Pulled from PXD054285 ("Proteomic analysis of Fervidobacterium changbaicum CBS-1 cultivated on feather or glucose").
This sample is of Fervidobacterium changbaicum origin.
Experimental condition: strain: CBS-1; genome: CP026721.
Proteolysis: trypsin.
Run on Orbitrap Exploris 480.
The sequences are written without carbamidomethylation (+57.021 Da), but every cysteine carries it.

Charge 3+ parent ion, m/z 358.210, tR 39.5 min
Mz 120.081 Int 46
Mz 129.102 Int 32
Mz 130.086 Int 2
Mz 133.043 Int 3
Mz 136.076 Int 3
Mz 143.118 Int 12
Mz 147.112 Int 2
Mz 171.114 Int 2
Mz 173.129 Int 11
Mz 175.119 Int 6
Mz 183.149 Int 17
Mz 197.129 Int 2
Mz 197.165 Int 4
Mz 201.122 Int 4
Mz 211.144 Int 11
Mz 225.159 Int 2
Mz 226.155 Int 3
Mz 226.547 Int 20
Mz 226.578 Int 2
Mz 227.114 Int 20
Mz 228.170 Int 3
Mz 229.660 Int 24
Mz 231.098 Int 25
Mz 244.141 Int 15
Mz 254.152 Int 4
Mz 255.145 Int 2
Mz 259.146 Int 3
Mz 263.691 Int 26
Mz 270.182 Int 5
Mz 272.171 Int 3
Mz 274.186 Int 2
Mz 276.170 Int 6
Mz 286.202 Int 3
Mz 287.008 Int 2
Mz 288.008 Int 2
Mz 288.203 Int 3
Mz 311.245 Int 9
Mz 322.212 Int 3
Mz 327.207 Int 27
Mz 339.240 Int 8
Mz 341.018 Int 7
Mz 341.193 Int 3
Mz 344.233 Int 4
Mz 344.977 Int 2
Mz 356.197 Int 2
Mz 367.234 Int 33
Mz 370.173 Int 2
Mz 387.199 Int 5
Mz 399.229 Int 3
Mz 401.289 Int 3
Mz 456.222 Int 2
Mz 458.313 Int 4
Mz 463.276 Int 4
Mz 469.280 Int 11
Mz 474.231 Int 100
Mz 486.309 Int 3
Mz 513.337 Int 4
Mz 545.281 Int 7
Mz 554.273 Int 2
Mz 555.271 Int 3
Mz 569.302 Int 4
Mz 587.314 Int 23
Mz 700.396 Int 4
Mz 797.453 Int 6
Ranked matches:
#1 FKPLLSRPD [99%]
PTMs: none
Elemental formula: C50H81N13O13
Calculated monoisotopic mass: 1071.6077 Da
Matched intensity: 42%
Backbone bonds with an ion: 7 of 8
Protein's organism: Fervidobacterium changbaicum
Observed mass: 1071.608 Da
Cleavage: one end was not made by the enzyme
Order not fixed by the main ion series: P8-D9
Identified fragments:
Mz 120.081 Int 46 (F immonium)
Mz 129.102 Int 32 (?)
Mz 130.086 Int 2 (?)
Mz 133.043 Int 3 (?)
Mz 136.076 Int 3 (?)
Mz 143.118 Int 12 (?)
Mz 147.112 Int 2 (?)
Mz 171.114 Int 2 (?)
Mz 173.129 Int 11 (?)
Mz 175.119 Int 6 (?)
Mz 183.149 Int 17 (?)
Mz 197.129 Int 2 (?)
Mz 197.165 Int 4 (?)
Mz 201.122 Int 4 (?)
Mz 211.144 Int 11 (?)
Mz 225.159 Int 2 (?)
Mz 226.155 Int 3 (?)
Mz 226.547 Int 20 (?)
Mz 226.578 Int 2 (?)
Mz 227.114 Int 20 (?)
Mz 228.170 Int 3 (?)
Mz 229.660 Int 24 (?)
Mz 231.098 Int 25 (y2)
Mz 244.141 Int 15 (?)
Mz 254.152 Int 4 (?)
Mz 255.145 Int 2 (?)
Mz 259.146 Int 3 (b2-NH3)
Mz 263.691 Int 26 (?)
Mz 270.182 Int 5 (?)
Mz 272.171 Int 3 (?)
Mz 274.186 Int 2 (?)
Mz 276.170 Int 6 (b2)
Mz 286.202 Int 3 (?)
Mz 287.008 Int 2 (?)
Mz 288.008 Int 2 (?)
Mz 288.203 Int 3 (?)
Mz 311.245 Int 9 (?)
Mz 322.212 Int 3 (?)
Mz 327.207 Int 27 (?)
Mz 339.240 Int 8 (int KPL)
Mz 341.018 Int 7 (?)
Mz 341.193 Int 3 (int SRP)
Mz 344.233 Int 4 (?)
Mz 344.977 Int 2 (?)
Mz 356.197 Int 2 (b3-NH3)
Mz 367.234 Int 33 (?)
Mz 370.173 Int 2 (y3-NH3)
Mz 387.199 Int 5 (y3)
Mz 399.229 Int 3 (y7++)
Mz 401.289 Int 3 (?)
Mz 456.222 Int 2 (y4-H2O)
Mz 458.313 Int 4 (a4)
Mz 463.276 Int 4 (y8++)
Mz 469.280 Int 11 (b4-NH3)
Mz 474.231 Int 100 (y4)
Mz 486.309 Int 3 (b4)
Mz 513.337 Int 4 (?)
Mz 545.281 Int 7 (?)
Mz 554.273 Int 2 (?)
Mz 555.271 Int 3 (?)
Mz 569.302 Int 4 (y5-H2O)
Mz 587.314 Int 23 (y5)
Mz 700.396 Int 4 (y6)
Mz 797.453 Int 6 (y7)